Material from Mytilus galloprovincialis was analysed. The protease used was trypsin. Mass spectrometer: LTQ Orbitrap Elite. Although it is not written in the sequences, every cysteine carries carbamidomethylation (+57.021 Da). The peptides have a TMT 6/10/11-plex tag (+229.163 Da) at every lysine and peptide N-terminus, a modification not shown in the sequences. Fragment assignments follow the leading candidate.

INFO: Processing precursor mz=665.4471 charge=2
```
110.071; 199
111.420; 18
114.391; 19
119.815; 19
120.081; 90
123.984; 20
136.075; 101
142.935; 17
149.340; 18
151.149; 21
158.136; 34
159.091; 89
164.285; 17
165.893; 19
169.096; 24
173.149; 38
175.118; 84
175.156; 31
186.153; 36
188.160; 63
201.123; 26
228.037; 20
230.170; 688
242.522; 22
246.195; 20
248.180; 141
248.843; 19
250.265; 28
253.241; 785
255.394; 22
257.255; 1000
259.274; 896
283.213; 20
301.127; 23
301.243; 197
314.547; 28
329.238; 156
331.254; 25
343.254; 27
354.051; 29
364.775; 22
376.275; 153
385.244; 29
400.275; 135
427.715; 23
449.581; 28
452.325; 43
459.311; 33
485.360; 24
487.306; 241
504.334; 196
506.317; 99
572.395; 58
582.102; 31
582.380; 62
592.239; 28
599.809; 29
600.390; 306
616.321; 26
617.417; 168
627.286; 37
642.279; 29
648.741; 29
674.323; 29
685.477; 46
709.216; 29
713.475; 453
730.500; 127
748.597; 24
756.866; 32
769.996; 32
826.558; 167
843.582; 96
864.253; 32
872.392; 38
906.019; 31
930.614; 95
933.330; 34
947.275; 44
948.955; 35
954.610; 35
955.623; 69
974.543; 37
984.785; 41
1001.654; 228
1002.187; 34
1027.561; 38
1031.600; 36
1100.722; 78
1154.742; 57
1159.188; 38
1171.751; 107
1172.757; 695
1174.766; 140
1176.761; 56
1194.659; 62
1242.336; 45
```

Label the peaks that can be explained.
230.170 = cleaved tag; 301.243 = a1; 329.238 = b1; 376.275 = y1; 385.244 = ASLL internal; 400.275 = b2; 459.311 = a3; 487.306 = b3; 504.334 = y2; 572.395 = a4; 582.380 = b4-H2O; 600.390 = b4; 617.417 = y3; 685.477 = a5; 713.475 = b5; 730.500 = y4; 826.558 = b6; 843.582 = y5; 930.614 = y6; 954.610 = b7; 1001.654 = y7

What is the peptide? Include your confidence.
{"VASLLLQK": "99%"}